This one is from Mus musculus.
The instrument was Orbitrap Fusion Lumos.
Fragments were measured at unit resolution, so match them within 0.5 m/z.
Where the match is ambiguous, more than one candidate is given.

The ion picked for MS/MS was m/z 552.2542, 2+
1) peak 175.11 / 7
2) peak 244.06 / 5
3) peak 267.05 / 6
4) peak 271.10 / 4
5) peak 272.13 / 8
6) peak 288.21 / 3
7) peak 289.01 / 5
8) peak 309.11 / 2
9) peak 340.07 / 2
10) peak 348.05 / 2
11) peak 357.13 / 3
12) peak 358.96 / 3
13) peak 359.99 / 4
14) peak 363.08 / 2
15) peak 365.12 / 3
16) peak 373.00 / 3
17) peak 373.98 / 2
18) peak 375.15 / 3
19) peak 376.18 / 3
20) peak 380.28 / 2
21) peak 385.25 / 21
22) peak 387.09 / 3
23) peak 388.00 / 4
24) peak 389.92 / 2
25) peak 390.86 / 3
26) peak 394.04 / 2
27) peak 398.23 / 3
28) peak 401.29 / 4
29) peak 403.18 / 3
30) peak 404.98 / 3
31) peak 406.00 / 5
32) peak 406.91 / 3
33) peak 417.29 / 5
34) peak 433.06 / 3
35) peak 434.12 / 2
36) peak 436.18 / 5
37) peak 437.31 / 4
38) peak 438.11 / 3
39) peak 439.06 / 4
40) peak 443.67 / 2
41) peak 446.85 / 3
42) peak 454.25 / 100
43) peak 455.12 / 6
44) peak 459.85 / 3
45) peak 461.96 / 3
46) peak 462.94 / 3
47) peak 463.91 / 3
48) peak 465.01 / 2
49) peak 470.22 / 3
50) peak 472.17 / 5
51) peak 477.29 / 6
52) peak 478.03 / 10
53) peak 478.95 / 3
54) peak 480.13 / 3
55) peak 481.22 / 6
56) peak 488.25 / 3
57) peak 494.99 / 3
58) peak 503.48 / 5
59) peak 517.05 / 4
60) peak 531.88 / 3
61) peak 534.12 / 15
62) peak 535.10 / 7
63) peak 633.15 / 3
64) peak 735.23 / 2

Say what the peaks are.
175.11 y1 | 272.13 y2 | 385.25 y3 | 454.25 y4-H3PO4 or b4-H3PO4 | 534.12 b4-H2O or y4-H2O

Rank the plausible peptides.
#1 KKS(+79.97)QS(+79.97)LPR (0.99)

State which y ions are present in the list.
y1, y2 and y3.

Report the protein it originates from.
Junctional cadherin 5-associated protein (Jcad, Q5DTX6), residues 222 to 229.